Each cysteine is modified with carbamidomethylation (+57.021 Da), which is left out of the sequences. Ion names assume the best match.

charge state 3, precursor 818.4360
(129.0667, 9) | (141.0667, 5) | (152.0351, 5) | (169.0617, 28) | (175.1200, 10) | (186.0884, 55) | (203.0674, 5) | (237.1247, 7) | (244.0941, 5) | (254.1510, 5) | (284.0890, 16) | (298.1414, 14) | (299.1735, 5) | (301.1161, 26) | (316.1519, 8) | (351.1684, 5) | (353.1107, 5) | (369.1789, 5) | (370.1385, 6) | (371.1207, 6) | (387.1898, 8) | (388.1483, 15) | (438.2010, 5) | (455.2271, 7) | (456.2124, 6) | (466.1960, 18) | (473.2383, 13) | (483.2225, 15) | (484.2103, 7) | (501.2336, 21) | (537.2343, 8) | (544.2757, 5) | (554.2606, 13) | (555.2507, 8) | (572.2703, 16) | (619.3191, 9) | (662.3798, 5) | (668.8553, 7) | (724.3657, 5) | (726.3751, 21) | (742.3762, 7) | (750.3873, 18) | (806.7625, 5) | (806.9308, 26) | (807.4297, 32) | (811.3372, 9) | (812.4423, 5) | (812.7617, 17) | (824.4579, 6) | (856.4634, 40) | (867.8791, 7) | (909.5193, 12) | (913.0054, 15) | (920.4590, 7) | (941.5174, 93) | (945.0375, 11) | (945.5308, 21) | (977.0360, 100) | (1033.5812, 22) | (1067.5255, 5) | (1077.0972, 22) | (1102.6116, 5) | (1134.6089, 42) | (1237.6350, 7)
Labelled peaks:
| m/z | ion |
|---|---|
| 175.1200 | y1 +R |
| 726.3751 | y6 |
| 920.4590 | y8 +GH |
| 1067.5255 | y9 +F |
| 1237.6350 | y11 +GL |
| 619.3191 | y11^2+ |
| 668.8553 | y12^2+ +V |
| 750.3873 | y13^2+ +Y |
| 806.9308 | y14^2+ +L |
| 856.4634 | y15^2+ +V |
| 913.0054 | y16^2+ +L |
| 941.5174 | y17^2+ +G |
| 977.0360 | y18^2+ +A |
| 1033.5812 | y19^2+ +L |
| 1077.0972 | y20^2+ +S |
| 1134.6089 | y21^2+ +D |
| 186.0884 | b2 +GQ |
| 301.1161 | b3 +D |
| 388.1483 | b4 +S |
| 501.2336 | b5 +L |
| 572.2703 | b6 +A |
| 742.3762 | b8 +GL |
| 662.3798 | y6-CH4SO |
| 909.5193 | y17-CH4SO^2+ |
| 945.0375 | y18-CH4SO^2+ |
| 1102.6116 | y21-CH4SO^2+ |
| 169.0617 | b2-NH3 |
| 284.0890 | b3-NH3 |
| 370.1385 | b4-H2O |
| 371.1207 | b4-NH3 |
| 483.2225 | b5-H2O |
| 484.2103 | b5-NH3 |
| 554.2606 | b6-H2O |
| 724.3657 | b8-H2O |
| 473.2383 | a5 |
| 544.2757 | a6 |
| 812.7617 | prec-NH3^3+ |
| 129.0667 | internal AG |
| 203.0674 | internal DS |
| 244.0941 | internal QD |
| 298.1414 | internal DSL-H2O |
| 316.1519 | internal DSL |
| 387.1898 | internal DSLA |
| 807.4297 | y14^2+ iso1 |
| 945.5308 | y18-CH4SO^2+ iso1 |
Possible sequences:
1. GQDSLAGLVLYVGLFGHPGM[+15.9949]LHR [99%]
Modifications: oxidation on M20
Taxon: Homo sapiens
Observed mass: 2452.286 Da

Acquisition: Origin (species): Homo sapiens. For digestion, trypsin was used. Fragmentation technique: HCD.